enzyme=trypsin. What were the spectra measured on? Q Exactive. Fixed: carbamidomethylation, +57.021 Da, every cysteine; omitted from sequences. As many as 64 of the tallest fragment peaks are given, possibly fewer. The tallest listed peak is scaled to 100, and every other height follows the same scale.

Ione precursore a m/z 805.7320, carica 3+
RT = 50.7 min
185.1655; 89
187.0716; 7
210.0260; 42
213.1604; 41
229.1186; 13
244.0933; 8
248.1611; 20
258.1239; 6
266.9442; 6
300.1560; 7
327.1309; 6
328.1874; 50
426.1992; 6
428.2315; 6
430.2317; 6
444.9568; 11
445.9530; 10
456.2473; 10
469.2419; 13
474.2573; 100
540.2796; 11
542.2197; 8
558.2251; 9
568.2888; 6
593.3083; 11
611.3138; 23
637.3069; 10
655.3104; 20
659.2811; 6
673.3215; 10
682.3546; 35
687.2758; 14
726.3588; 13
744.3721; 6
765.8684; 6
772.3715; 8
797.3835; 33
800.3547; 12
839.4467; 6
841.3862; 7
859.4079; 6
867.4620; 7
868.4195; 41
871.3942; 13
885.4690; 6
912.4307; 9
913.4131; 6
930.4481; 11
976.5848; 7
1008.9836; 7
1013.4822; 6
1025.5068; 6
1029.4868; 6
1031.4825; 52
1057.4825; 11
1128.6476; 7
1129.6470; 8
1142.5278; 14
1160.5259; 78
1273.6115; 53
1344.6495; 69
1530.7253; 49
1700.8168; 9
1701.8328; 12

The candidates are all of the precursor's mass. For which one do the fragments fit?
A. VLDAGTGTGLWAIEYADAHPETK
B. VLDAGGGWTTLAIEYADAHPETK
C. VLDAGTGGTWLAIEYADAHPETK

A

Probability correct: 0.99
Peak identities: {"a2": 185.1655, "internal DA": 187.0716, "b2": 213.1604, "y4-NH3^2+": 229.1186, "internal DAG": 244.0933, "y2": 248.1611, "internal WA": 258.1239, "internal LDA": 300.1560, "b3": 328.1874, "y8-NH3^2+": 426.1992, "internal GLWA": 428.2315, "b5": 456.2473, "y4": 474.2573, "y5-H2O": 593.3083, "y5": 611.3138, "y11^2+": 637.3069, "y6": 682.3546, "y13^2+": 765.8684, "y7": 797.3835, "b10-H2O": 867.4620, "y8": 868.4195, "b10": 885.4690, "y19^2+": 1008.9836, "y9": 1031.4825, "y10": 1160.5259, "y11": 1273.6115, "y12": 1344.6495, "y13": 1530.7253}